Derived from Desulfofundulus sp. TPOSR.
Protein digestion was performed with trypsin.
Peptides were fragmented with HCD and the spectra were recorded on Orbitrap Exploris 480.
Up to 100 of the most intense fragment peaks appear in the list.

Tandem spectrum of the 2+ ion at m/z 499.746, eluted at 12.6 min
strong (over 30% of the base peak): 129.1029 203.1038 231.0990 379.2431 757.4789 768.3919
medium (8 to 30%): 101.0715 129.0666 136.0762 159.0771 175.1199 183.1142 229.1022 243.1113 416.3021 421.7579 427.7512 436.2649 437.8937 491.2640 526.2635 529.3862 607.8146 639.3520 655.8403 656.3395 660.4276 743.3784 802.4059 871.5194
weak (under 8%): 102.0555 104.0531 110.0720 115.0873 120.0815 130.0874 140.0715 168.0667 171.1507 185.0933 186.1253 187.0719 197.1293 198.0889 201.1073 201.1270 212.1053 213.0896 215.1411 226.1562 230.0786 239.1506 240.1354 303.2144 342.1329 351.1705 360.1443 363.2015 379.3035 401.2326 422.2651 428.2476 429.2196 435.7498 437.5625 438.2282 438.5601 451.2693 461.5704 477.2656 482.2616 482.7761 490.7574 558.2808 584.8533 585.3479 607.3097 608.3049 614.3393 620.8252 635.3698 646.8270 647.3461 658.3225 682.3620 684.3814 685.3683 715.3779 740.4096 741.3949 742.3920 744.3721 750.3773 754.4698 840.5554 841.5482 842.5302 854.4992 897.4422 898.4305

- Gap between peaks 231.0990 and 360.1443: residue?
  Between the peaks lies a gap of 129.0453, matching glutamate (E), for which the residue mass is 129.0426.

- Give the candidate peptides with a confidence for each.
  TEEIYRTS
Estimated confidence: very high

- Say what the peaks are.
  768.39 y6, 203.10 a2, 231.10 b2, 526.26 y4, 639.35 y5, 136.08 imm Y, 750.38 y6-H2O, 438.23 b7-H2O(2+), 360.14 b3, 363.20 y3, 897.44 y7, 213.09 b2-H2O, 102.06 imm E, 342.13 b3-H2O